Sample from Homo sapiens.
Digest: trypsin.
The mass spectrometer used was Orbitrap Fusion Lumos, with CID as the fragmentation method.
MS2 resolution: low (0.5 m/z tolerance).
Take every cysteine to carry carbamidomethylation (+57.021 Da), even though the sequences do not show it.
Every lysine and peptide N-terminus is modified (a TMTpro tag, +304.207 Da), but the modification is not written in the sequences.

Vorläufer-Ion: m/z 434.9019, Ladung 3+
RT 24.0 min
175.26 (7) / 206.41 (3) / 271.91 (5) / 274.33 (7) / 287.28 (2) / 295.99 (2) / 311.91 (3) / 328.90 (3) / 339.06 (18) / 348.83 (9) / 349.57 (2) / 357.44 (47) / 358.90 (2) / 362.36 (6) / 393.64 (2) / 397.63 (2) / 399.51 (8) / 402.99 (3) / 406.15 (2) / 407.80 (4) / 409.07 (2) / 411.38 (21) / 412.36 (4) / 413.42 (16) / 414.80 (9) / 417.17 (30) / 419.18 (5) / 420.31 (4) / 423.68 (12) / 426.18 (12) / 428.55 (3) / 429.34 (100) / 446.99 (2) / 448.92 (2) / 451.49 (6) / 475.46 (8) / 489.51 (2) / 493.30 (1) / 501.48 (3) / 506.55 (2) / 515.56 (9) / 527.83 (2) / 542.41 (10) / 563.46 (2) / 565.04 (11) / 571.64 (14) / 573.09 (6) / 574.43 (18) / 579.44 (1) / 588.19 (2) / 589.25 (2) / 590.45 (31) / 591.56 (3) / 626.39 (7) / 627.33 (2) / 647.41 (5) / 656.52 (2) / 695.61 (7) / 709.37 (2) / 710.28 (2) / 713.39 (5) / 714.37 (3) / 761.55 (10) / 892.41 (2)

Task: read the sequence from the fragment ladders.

Precursor record: m/z 434.9019 | charge 3+ | neutral mass 1301.684 Da.

y series, reading in from the C-terminus, initial value water plus a proton (19.018):
y1 175.26: +156.24 = R
y2 274.33: +99.07 = V
y3 411.38: +137.05 = H
y4 542.41: +131.03 = M
y5 656.52: +114.11 = N
y6 713.39: +56.87 = G
Final y -> MH+: 589.30 = maybe E + R, or V + W, after taking off the terminal +304.21; order not shown

Reading from the N-terminal end, the b series starts at a proton (1.007):
b1 362.36: +361.35 = G with the terminal +304.21
b2 475.46: +113.10 = L/I
b3 590.45: +114.99 = D
b4 647.41: +56.96 = G
b5 761.55: +114.14 = N

With a calculated mass of 1301.683 Da, GIDGNMHVR is the matched peptide. Telling L from I takes more than these masses.

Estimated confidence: very strong
Peak annotations: 175.26 = y1, 271.91 = y4++, 274.33 = y2, 328.90 = y5++, 357.44 = y6++, 362.36 = b1, 411.38 = y3, 412.36 = y3 iso1, 414.80 = y7++, 429.34 = prec-H2O+++, 446.99 = b6++, 475.46 = b2, 515.56 = b7++, 542.41 = y4, 565.04 = b8++, 590.45 = b3, 591.56 = b3 iso1, 647.41 = b4, 656.52 = y5, 713.39 = y6, 761.55 = b5